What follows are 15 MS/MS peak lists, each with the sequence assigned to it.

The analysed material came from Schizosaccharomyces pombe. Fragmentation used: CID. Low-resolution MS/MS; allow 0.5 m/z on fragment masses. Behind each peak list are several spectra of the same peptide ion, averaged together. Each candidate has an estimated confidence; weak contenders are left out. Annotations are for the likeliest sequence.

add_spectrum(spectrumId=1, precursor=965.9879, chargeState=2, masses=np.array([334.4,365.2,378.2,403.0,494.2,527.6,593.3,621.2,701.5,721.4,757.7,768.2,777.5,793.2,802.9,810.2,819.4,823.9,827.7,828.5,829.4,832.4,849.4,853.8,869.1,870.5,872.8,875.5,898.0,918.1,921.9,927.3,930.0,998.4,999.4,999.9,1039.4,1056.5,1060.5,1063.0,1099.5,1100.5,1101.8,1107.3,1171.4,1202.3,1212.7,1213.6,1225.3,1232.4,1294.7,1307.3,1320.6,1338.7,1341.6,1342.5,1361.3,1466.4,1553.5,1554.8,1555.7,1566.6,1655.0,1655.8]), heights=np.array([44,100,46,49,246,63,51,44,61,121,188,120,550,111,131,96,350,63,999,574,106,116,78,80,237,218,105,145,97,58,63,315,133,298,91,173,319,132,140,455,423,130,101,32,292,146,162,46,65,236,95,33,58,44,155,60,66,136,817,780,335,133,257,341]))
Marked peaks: y3 365.2, y4 494.2, y5 593.3, y8 998.4, y9 1099.5, y10 1212.7, y11 1341.6, y13 1553.5, y13 2+ 777.5, y14 2+ 827.7, b3 378.2, b7 832.4, b10 1225.3, b11 1338.7, b13 1566.6, y15-H2O 2+ 875.5, b11-H2O 1320.6, y8 isotope 999.4, y9 isotope 1100.5, y10 isotope 1213.6, y11 isotope 1342.5
Assignment: YITPDELTEYLVEFAK (99%)
Share of listed intensity explained: 38% | Bonds covered: 10 of 15

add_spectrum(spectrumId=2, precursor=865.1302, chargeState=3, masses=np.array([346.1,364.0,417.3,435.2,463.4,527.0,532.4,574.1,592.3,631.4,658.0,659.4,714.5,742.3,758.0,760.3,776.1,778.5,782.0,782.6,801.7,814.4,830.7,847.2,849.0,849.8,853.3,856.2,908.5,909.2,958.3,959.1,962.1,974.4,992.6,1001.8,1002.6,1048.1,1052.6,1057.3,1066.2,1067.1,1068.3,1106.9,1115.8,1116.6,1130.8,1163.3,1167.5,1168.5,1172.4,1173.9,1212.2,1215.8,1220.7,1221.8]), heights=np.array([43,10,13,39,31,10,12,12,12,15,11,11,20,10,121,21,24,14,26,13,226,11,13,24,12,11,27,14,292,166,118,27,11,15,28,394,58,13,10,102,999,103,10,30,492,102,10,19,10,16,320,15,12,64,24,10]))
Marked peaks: y13 2+ 758.0, y14 2+ 801.7, y16 2+ 908.5, y17 2+ 958.3, y18 2+ 1001.8, y19 2+ 1066.2, y20 2+ 1115.8, y21 2+ 1172.4, y21 3+ 782.0, b4 463.4, b9 992.6, y19-H2O 2+ 1057.3, b3-H2O 346.1, b7-H2O 760.3
Assignment: YSLVESVTLSSLFDALHETLQLK (99%)
Share of listed intensity explained: 75% | Bonds covered: 8 of 22

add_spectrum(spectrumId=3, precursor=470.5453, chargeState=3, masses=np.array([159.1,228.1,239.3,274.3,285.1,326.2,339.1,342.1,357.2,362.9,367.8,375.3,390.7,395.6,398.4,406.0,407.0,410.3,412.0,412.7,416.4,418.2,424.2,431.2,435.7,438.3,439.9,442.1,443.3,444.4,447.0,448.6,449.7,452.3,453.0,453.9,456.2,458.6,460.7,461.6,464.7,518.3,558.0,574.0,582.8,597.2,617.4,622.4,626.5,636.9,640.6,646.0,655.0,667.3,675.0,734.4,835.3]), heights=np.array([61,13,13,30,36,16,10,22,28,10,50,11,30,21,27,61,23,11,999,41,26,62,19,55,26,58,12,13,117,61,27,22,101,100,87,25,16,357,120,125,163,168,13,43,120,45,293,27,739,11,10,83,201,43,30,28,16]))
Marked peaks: y5 597.2, y6 734.4, y6 2+ 367.8, y9 2+ 518.3, y10 2+ 582.8, y11 2+ 626.5, y12 2+ 655.0, b2 159.1, y11-H2O 2+ 617.4, y11-H2O 3+ 412.0, y12-H2O 2+ 646.0, b4-H2O 357.2, p-H2O 3+ 464.7
Assignment: TGSETVTHESM[+15.9949]SK (99%)
Share of listed intensity explained: 60% | Bonds covered: 6 of 12

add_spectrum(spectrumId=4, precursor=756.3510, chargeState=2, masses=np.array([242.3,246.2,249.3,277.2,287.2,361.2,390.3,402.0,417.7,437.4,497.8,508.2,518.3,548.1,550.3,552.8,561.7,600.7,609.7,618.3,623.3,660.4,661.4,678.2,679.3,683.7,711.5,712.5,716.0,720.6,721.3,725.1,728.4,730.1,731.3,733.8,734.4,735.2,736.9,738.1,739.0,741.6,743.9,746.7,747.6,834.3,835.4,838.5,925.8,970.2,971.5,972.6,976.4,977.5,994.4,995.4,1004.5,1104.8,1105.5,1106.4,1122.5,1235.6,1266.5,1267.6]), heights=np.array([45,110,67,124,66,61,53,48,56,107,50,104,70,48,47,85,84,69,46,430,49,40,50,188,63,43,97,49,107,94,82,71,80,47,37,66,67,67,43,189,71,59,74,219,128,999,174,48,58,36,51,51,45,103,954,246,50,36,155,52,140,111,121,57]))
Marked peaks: y2 246.2, y3 361.2, y4 508.2, y5 623.3, y7 834.3, y7 2+ 417.7, y8 994.4, y8 2+ 497.8, y9 1122.5, y9 2+ 561.7, y10 1235.6, y10 2+ 618.3, b2 277.2, b3 390.3, b4 518.3, b5 678.2, b8 1004.5, b10 1266.5, y8-H2O 976.4, y9-NH3 1105.5, y9-H2O 2+ 552.8, b5-H2O 660.4, b5-NH3 661.4, a2 249.3, b5 isotope 679.3, y7 isotope 835.4, y8 isotope 995.4, y9-NH3 isotope 1106.4, b10 isotope 1267.6
Assignment: YLLQC[+57.0215]PNDFDAR (99%)
Share of listed intensity explained: 65% | Bonds covered: 8 of 11

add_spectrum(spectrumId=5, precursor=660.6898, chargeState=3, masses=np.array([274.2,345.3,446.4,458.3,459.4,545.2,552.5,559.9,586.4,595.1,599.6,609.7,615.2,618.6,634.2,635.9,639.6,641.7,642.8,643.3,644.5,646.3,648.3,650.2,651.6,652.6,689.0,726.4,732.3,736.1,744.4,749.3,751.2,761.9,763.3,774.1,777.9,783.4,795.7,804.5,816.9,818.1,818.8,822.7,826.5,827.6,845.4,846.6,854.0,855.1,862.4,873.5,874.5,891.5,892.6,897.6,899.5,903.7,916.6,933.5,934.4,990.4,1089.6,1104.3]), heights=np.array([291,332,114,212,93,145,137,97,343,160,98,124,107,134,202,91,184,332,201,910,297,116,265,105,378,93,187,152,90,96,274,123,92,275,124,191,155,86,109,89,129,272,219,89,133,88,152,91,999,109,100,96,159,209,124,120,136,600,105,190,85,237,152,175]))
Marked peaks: y2 274.2, y3 345.3, y4 458.3, y6 586.4, y7 643.3, y8 744.4, y9 891.5, y9 2+ 446.4, y12 2+ 559.9, y14 2+ 651.6, b8 862.4, b9 933.5, b10 990.4, b11 1089.6, b11 2+ 545.2, b16 2+ 761.9, b18 2+ 854.0, b19 2+ 903.7, y9-NH3 874.5, b14-H2O 2+ 689.0, b15 2+ or y8-H2O 726.4, y9-H2O or y18-H2O 2+ 873.5, y9 isotope 892.6, b9 isotope 934.4
Assignment: TDIYNAIAAGVFTGGALAVR (99%)
Share of listed intensity explained: 54% | Bonds covered: 12 of 19

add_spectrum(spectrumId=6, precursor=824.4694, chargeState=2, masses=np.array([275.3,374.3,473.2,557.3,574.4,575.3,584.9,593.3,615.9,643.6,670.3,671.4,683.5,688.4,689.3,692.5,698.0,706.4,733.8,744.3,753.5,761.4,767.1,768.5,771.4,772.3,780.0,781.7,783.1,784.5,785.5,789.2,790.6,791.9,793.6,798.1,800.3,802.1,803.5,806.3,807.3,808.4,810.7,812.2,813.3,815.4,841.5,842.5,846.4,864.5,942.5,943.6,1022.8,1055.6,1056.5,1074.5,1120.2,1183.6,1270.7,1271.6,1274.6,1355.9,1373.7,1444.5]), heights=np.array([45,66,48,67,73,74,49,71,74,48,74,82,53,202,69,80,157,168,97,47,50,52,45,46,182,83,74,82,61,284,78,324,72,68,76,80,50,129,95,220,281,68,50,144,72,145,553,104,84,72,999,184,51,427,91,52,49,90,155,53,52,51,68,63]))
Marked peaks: y4 374.3, y5 473.2, y6 574.4, y8 784.5, y9 841.5, y10 942.5, y11 1055.6, y12 1183.6, y13 1270.7, y14 2+ 692.5, b5 593.3, b6 706.4, b7 807.3, b8 864.5, b10 1074.5, b12 1274.6, b13 1373.7, y6-NH3 557.3, y7-NH3 670.3, b5-H2O 575.3, b6-H2O 688.4, b8-H2O 846.4, p-H2O 2+ 815.4, y8 isotope 785.5, b7 isotope 808.4, y9 isotope 842.5, y10 isotope 943.6, y13 isotope 1271.6
Assignment: YTISQITGPITVVAGK (99%)
Share of listed intensity explained: 60% | Bonds covered: 11 of 15

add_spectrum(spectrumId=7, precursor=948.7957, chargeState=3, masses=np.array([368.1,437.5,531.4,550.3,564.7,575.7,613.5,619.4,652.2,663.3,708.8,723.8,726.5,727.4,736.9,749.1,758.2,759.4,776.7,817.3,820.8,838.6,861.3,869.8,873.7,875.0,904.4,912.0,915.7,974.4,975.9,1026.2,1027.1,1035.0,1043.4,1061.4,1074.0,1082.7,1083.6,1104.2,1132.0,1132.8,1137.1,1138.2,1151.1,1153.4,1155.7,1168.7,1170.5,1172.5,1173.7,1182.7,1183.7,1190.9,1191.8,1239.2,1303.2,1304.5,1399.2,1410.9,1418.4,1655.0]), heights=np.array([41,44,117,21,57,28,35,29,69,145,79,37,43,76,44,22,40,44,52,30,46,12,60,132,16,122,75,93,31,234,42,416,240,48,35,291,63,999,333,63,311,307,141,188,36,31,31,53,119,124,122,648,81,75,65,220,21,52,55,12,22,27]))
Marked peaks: y8 974.4, y9 1061.4, y9 2+ 531.4, y12 2+ 708.8, y17 2+ 1026.2, y18 2+ 1082.7, y19 2+ 1132.0, y20 2+ 1182.7, y21 2+ 1239.2, b3 368.1, b14 1655.0, y9-H2O 1043.4, y10-H2O 1172.5, b6-H2O 663.3, y22-H2O 3+ or y22-NH3 3+ 869.8
Assignment: YGFLTVLNDYEILLESPEDSHAYR (90%)
Share of listed intensity explained: 53% | Bonds covered: 9 of 23

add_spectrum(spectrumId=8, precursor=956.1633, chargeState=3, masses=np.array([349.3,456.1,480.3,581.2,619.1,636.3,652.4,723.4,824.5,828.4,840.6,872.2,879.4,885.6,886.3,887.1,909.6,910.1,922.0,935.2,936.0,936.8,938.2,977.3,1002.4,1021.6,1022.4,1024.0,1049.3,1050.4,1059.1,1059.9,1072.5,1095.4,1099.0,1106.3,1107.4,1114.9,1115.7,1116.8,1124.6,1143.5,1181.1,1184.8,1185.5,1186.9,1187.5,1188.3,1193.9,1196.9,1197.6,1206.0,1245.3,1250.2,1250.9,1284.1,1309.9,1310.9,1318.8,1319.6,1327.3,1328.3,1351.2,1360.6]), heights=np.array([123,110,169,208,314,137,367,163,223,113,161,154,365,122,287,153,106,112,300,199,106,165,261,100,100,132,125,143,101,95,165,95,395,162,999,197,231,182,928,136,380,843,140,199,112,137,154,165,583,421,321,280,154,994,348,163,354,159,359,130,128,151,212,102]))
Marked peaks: y3 349.3, y4 480.3, y5 581.2, y6 652.4, y7 723.4, y8 824.5, y11 1095.4, y16 2+ 840.6, y22 2+ 1124.6, y23 2+ 1206.0, y25 2+ 1284.1, b5 456.1, b6 619.1, b12 1187.5, b18 2+ 922.0, b21 2+ 1072.5, b23 2+ 1143.5, b24 2+ 1193.9, b26 2+ 1309.9, b27 2+ 1360.6, b22-H2O 2+ 1099.0, b25-H2O 2+ 1250.9
Assignment: VISGVYPGVTTIELDNLAAETAATMTTK (99%)
Share of listed intensity explained: 44% | Bonds covered: 14 of 27

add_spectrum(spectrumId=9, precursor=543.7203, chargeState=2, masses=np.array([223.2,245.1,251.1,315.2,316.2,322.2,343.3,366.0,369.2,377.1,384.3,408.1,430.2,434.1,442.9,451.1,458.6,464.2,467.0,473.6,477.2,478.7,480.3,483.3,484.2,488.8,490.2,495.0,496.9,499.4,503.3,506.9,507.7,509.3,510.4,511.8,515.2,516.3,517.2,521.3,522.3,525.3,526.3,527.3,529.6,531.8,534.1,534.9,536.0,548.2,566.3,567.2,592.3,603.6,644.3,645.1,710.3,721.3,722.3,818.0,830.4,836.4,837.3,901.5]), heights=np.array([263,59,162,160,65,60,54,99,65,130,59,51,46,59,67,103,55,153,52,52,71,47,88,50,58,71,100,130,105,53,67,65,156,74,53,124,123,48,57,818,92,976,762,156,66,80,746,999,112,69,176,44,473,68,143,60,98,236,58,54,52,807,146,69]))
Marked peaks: y3 377.1, y4 464.2, y5 521.3, y6 592.3, y7 721.3, y8 836.4, b2 251.1, b3 366.0, b4 495.0, b5 566.3, b7 710.3, y5-H2O 503.3, b4-H2O 477.2, b5-H2O 548.2, a2 223.2, p-H2O 2+ 534.9, y5 isotope 522.3, b5 isotope 567.2, y7 isotope 722.3, y8 isotope 837.3
Assignment: SYDEAGSSDR (99%)
Share of listed intensity explained: 48% | Bonds covered: 6 of 9

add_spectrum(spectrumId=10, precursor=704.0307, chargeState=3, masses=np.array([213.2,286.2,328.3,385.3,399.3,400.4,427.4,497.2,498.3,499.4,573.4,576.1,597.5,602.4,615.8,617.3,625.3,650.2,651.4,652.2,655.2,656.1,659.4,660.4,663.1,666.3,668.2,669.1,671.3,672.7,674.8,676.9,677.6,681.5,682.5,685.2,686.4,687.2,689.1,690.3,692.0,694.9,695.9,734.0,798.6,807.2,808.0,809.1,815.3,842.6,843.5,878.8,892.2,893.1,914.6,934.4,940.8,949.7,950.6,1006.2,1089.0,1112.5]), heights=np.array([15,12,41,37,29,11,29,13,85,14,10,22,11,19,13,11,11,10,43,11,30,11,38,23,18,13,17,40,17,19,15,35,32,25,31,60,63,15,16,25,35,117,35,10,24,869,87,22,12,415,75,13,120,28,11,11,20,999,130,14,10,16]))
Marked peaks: y15 2+ 807.2, y16 2+ 842.6, y17 2+ 892.2, y18 2+ 949.7, b3 328.3, b4 427.4, b5 498.3, a4 399.3, b5 isotope 499.4
Assignment: VIDVAPTLVHQQNSTSSADK (90%)
Share of listed intensity explained: 64% | Bonds covered: 4 of 19

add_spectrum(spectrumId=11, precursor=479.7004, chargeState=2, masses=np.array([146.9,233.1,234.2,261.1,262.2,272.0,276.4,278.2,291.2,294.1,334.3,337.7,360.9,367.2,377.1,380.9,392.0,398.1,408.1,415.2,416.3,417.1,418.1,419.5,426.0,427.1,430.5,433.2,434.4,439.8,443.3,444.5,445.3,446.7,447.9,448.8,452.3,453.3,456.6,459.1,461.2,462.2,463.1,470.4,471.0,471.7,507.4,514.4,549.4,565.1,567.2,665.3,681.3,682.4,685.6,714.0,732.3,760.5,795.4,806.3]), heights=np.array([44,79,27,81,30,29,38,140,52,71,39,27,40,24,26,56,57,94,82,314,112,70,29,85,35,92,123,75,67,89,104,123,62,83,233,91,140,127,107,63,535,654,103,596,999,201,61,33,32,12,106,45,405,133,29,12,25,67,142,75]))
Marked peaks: y2 294.1, y4 452.3, y5 567.2, y6 681.3, y7 795.4, b2 278.2, b6 665.3, b2-NH3 261.1, p-H2O 2+ 471.0, y6 isotope 682.4
Assignment: YNNDGTM[+15.9949]K (99%)
Share of listed intensity explained: 30% | Bonds covered: 5 of 7

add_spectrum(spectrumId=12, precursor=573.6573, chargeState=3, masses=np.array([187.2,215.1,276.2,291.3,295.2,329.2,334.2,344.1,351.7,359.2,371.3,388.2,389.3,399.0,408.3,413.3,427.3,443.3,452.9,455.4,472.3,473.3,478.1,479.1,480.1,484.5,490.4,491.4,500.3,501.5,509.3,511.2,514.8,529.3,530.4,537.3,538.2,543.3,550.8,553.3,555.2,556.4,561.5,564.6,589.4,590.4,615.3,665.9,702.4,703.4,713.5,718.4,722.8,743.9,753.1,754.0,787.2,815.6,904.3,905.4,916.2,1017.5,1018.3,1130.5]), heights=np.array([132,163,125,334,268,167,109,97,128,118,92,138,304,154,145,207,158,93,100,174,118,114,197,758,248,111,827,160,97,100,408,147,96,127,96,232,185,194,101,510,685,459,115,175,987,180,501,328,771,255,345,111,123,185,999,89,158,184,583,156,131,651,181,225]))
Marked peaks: y2 276.2, y3 389.3, y4 490.4, y5 589.4, y5 2+ 295.2, y6 702.4, y6 2+ 351.7, y7 815.6, y7 2+ 408.3, y9 2+ 501.5, y14 2+ 753.1, b2 215.1, b5 500.3, b7 718.4, b8 2+ 388.2, b9 904.3, b9 2+ 452.9, b10 1017.5, b10 2+ 509.3, b11 1130.5, b12 2+ 615.3, b13 2+ 665.9, b15 2+ 787.2, y3-H2O 371.3, b6-H2O 553.3, b14-H2O 2+ 713.5, a2 187.2, a6 543.3, y4-H2O or a5 472.3, y4 isotope 491.4, y5 isotope 590.4, b9 isotope 905.4
Assignment: TLVDAAFGEILVTLEK (99%)
Share of listed intensity explained: 61% | Bonds covered: 11 of 15

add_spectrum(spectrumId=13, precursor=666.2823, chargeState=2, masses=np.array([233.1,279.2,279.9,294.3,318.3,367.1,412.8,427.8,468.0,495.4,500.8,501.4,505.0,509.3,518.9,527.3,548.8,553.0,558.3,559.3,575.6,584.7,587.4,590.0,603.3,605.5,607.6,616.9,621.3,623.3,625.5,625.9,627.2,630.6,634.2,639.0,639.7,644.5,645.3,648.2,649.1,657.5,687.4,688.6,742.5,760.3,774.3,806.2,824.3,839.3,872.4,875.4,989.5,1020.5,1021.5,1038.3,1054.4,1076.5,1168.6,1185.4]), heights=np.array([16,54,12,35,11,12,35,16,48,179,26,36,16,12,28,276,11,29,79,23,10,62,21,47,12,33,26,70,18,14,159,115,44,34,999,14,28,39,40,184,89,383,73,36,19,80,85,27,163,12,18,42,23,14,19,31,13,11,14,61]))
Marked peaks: y2 294.3, y4 558.3, y5 687.4, y6 824.3, y6 2+ 412.8, y8 2+ 527.3, b2 279.2, b5 645.3, b6 774.3, b7 875.4, b8 1038.3, b9 1185.4, b5-H2O 627.2, p-H2O 2+ 657.5, y4 isotope 559.3, y5 isotope 688.6
Assignment: YDTQHETYM[+15.9949]K (99%)
Share of listed intensity explained: 35% | Bonds covered: 7 of 9

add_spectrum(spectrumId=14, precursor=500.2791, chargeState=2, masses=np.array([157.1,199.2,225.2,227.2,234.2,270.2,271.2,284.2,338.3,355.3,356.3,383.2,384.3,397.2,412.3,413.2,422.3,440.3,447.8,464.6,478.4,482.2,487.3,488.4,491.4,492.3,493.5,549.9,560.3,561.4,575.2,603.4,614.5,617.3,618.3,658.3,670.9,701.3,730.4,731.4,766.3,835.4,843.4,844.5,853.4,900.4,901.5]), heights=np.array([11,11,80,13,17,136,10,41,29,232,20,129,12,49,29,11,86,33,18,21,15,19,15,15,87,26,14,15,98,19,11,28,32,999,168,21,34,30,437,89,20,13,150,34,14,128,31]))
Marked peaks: y2 234.2, y3 397.2, y4 560.3, y5 617.3, y6 730.4, y7 843.4, y8 900.4, b3 270.2, b4 383.2, b5 440.3, b6 603.4, b7 766.3, a4 355.3, a5 412.3, b5-H2O or y7 2+ 422.3, p-H2O 2+ 491.4, b4 isotope 384.3, y4 isotope 561.4, y5 isotope 618.3, y6 isotope 731.4, y7 isotope 844.5, y8 isotope 901.5
Assignment: VGLLGYYSK (99%)
Share of listed intensity explained: 85% | Bonds covered: 7 of 8

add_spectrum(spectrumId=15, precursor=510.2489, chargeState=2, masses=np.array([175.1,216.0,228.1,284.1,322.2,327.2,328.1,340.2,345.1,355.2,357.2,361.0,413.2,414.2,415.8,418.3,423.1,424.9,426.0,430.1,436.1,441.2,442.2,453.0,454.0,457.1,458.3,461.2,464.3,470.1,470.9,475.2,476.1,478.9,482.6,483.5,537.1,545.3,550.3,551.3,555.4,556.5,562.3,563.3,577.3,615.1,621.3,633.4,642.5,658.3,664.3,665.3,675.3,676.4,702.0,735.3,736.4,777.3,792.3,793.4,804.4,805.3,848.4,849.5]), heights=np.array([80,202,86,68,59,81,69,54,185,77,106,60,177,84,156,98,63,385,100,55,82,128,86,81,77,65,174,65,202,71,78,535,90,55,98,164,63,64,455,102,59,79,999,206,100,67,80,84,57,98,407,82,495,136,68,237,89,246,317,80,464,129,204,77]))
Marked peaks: y1 175.1, y3 418.3, y4 475.2, y5 562.3, y6 675.3, y7 804.4, b2 216.0, b3 345.1, y6-NH3 658.3, b4-NH3 441.2, y4 isotope 476.1, y5 isotope 563.3, y6 isotope 676.4, y7 isotope 805.3
Assignment: TNELSGGWR (99%)
Share of listed intensity explained: 39% | Bonds covered: 6 of 8